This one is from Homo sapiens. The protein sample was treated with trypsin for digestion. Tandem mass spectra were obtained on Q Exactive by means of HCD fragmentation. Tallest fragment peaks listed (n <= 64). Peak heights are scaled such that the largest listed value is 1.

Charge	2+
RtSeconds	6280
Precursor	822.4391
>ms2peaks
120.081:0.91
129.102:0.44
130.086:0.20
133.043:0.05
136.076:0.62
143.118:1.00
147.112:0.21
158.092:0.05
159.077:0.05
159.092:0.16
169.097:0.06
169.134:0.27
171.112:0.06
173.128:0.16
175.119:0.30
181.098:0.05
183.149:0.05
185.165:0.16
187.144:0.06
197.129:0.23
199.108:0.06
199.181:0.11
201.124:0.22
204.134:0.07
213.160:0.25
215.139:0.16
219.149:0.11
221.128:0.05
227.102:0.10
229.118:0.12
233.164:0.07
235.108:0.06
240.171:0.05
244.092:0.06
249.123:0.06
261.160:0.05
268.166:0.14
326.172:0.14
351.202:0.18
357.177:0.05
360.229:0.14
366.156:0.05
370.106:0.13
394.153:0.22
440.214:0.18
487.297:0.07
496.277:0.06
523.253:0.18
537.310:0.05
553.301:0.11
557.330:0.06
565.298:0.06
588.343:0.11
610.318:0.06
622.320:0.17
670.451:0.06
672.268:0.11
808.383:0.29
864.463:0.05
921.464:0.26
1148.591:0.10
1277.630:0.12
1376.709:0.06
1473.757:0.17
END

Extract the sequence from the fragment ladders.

The uncharged mass of the precursor at m/z 822.4391 (2+) is 1642.864 Da.

Series: y; read from: C-terminus; start: water plus a proton (19.018):
y1 147.112: +128.094 = K
y3 351.202: +204.090 = a gap that may be F + G (this step gives no order)
y5 523.253: +172.051 = a gap that may be D + G (this step gives no order)
y6 622.320: +99.067 = V
y ion 808.383: +186.063 = a gap that may be W, or A + D, or E + G (this step gives no order)
y ion 921.464: +113.081 = L/I
y ion 1148.591: +227.127 = a gap that may be A + R, or L/I + N, or Q + V (this step gives no order)
y ion 1277.630: +129.039 = E
y ion 1376.709: +99.079 = V
y ion 1473.757: +97.048 = P
The whole peptide (MH+) lies 170.11 above the last y ion, matching L/I with the terminal +57.02

Starting from a proton (1.007), the b series reads from the N-terminus:
b1 171.112: +170.105 = L/I with the terminal +57.02
b2 268.166: +97.054 = P
b4 496.277: +228.111 = a gap that may be D + L/I, or E + V, or M + P (this step gives no order)
b5 610.318: +114.041 = N

Between the cleavages of b 610.318 and y 921.464, by the precursor mass: 113.10 = L/I

Putting the steps together: (+57.02)-LPVENLL(186.063 Da)V(172.051 Da)(204.090 Da)K. This is not a full sequence. Mass does not tell L from I, so L stands for either.

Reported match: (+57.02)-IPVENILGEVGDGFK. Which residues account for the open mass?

GE accounts for the 186.063 gap (calc. 186.064).
GD accounts for the 172.051 gap (calc. 172.048).
GF accounts for the 204.090 gap (calc. 204.090).
Total: 1642.857 Da calculated, 1642.864 Da from the precursor.

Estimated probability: 0.90
Peak assignments: y1 = 147.112, y3 = 351.202, y5 = 523.253, y6 = 622.320, y8 = 808.383, y9 = 921.464, y11 = 1148.591, y12 = 1277.630, y13 = 1376.709, y14 = 1473.757, b1 = 171.112, b2 = 268.166, b4 = 496.277, b5 = 610.318, y1-H2O = 129.102, y1-NH3 = 130.086, a1 = 143.118, a2 = 240.171, internal PV-CO = 169.134, internal PV = 197.129, internal VE-CO = 201.124, internal VE = 229.118, internal EN = 244.092, internal PVE = 326.172, internal ENI = 357.177, internal PVEN = 440.214, internal PVENI = 553.301, imm F = 120.081